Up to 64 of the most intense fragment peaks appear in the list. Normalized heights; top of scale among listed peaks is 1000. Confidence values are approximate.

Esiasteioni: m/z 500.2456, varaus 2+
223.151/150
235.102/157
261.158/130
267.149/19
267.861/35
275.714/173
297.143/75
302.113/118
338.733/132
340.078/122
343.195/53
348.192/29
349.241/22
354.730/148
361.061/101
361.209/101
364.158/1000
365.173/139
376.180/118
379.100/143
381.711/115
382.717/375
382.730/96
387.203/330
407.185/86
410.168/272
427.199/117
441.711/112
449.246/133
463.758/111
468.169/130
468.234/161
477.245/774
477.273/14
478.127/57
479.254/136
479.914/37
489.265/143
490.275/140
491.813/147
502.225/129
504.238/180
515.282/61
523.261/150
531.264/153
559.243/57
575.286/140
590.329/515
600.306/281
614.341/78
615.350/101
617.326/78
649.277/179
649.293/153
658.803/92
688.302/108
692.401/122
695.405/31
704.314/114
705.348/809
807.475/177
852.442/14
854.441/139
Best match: FFDILC(+57.02)GK
Assignment confidence: 98%
Lower-ranked matches: none close
Modified residues: carbamidomethylation on C6 | Molecular formula: C47H70N10O12S | Error: -12.9 ppm | Explained intensity: 40% | Bonds covered: 5 of 7 | Measured neutral mass: 998.477 Da | Residues whose order the peaks leave open: C6-K8
Fragment assignments: 364.16 -> y3 +C(+57.02)GK | 477.25 -> y4 +L | 590.33 -> y5 +I | 705.35 -> y6 +D | 852.44 -> y7 +F | 410.17 -> b3 +FFD | 523.26 -> b4 +I | 267.15 -> a2 | 387.20 -> int. ILC(+57.02) | 489.27 -> int. FDIL | 502.23 -> int. DILC(+57.02)

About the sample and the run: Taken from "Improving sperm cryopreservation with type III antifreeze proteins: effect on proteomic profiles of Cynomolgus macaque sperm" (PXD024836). Conditions of this sample: organism: Macaca fascicularis; material: sperm. Enzyme used for proteolysis: trypsin. MS used: timsTOF Pro.